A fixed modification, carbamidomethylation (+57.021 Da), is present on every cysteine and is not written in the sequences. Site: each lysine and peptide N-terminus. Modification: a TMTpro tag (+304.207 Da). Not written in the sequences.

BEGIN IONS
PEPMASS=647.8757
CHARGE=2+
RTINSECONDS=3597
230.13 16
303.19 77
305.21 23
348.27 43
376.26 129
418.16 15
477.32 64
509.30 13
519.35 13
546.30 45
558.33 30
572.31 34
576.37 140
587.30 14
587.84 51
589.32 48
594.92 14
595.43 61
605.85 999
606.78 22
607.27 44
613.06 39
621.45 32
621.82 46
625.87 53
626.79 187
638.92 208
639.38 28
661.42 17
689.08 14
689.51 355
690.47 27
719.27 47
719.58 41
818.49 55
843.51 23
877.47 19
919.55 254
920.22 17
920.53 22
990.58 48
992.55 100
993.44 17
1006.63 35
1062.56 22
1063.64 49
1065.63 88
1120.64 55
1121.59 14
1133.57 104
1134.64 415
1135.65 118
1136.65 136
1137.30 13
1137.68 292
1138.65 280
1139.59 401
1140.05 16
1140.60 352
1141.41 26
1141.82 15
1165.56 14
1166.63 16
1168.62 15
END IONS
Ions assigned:
m/z 719.27: y7
m/z 818.49: y8
m/z 919.55: y9
m/z 376.26: b1
m/z 477.32: b2
m/z 576.37: b3
m/z 689.51: b4
m/z 843.51: b6
m/z 1006.63: b7
m/z 1063.64: b8
m/z 1120.64: b9
m/z 589.32: y6-NH3
m/z 558.33: b3-H2O
m/z 348.27: a1
m/z 638.92: precursor-H2O^2+
m/z 690.47: b4 iso1
m/z 1121.59: b9 iso1
Candidate: ATVLPGYGGR
Confidence: 99%
Modifications: only the fixed ones
Calculated monoisotopic mass: 1293.7366 Da
Mass error: +0.2 ppm
Explained intensity: 26%
Bonds covered: 8 of 9
Source protein: DUF5107 domain-containing protein (KY5_6833, A0A291QJF6)
Organism: Streptomyces formicae
Observed mass: 1293.737 Da

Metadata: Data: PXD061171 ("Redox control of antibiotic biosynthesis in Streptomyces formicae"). Taxon: Streptomyces formicae. Recorded for this sample: material: whole-cell biomass; medium: SFM agar; time: 5 days growth. Protease used: trypsin. Acquired on Orbitrap Eclipse with CID. Expect fragment mass errors of up to 0.5 m/z.